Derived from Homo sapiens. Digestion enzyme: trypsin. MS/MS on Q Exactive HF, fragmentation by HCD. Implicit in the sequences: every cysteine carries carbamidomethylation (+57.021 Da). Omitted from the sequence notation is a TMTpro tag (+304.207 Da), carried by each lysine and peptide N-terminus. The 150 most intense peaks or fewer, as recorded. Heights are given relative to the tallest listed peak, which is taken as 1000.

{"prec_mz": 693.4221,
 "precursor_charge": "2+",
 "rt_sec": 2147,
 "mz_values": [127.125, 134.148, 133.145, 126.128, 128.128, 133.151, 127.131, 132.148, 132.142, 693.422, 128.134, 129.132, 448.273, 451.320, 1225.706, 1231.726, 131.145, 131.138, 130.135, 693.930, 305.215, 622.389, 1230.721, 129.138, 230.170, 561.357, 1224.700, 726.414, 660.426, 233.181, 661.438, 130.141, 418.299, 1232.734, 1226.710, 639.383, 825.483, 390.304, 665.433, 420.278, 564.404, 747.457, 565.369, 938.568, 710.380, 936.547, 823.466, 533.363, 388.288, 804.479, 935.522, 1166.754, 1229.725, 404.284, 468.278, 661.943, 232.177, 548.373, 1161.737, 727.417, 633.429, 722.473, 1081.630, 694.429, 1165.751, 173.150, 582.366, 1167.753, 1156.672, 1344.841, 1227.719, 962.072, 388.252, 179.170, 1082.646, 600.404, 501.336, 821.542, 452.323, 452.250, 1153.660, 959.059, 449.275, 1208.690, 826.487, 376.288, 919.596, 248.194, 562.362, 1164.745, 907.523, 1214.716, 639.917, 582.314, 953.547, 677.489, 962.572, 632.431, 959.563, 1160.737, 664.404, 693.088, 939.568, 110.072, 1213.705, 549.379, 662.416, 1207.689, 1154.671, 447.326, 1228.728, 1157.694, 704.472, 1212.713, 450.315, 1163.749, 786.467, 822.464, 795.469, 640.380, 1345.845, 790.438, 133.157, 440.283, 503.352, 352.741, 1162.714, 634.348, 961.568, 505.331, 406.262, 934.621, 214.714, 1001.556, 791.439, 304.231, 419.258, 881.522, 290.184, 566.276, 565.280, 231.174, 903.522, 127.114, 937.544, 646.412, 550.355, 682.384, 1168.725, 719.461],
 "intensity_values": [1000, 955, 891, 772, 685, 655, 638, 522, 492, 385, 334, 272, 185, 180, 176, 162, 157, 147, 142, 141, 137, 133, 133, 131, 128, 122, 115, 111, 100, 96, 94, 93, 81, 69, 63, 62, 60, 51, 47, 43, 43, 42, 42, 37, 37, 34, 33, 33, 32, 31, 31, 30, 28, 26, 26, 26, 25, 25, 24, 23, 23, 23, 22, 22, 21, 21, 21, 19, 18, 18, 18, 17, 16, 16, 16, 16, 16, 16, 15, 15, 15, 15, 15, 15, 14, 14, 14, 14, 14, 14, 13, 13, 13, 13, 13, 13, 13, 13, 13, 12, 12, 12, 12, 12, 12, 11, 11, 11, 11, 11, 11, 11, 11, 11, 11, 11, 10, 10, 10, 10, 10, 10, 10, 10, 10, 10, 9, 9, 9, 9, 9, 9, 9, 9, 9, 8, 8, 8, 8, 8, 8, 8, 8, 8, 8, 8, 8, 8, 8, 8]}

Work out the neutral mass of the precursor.
1384.830 Da, found by subtracting 1.00728 from the m/z and multiplying the difference by 2.

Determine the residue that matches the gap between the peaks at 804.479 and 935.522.
gap=131.043; residue=methionine (M); residue mass=131.040

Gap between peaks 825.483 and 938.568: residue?
The match is leucine or isoleucine (L/I): gap 113.085, residue mass 113.084.

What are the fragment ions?
y1 +K at 451.32, y2 +M at 582.37, y3 +G at 639.38, y4 +S at 726.41, y5 +V at 825.48, y6 +I at 938.57, b1 +E(me) at 448.27, b2 +I at 561.36, b3 +V at 660.43, b4 +S at 747.46, b5 +G at 804.48, b6 +M at 935.52, b5-H2O at 786.47, a1 at 420.28, a2 at 533.36, a3 at 632.43, a4 at 719.46, a6 at 907.52, prec++ at 693.42, tag ion at 305.22, reporter ion at 126.13, reporter ion at 127.13, reporter ion at 127.13, reporter ion at 128.13, reporter ion at 128.13, reporter ion at 129.13, reporter ion at 129.14, reporter ion at 130.14, reporter ion at 130.14, reporter ion at 131.14, reporter ion at 131.15, reporter ion at 132.14, reporter ion at 132.15, reporter ion at 133.15, reporter ion at 133.15, reporter ion at 133.16, reporter ion at 134.15, b1 iso1 at 449.28, y1 iso1 at 452.32, b2 iso1 at 562.36, y3 iso1 at 640.38, prec++ iso1 at 693.93, prec++ iso2 at 694.43, y4 iso1 at 727.42, y5 iso1 at 826.49, y6 iso1 at 939.57

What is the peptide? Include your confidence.
  E(me)IVSGMK 90%

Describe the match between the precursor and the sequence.
Error in ppm: +3.7 (calculated m/z 693.4195).

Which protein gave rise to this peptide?
Rho GDP-dissociation inhibitor 1 (ARHGDIA, P52565), residues 121 to 127.

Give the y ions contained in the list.
y1, y2, y3, y4, y5 and y6.

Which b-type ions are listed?
b1, b2, b3, b4, b5 and b6.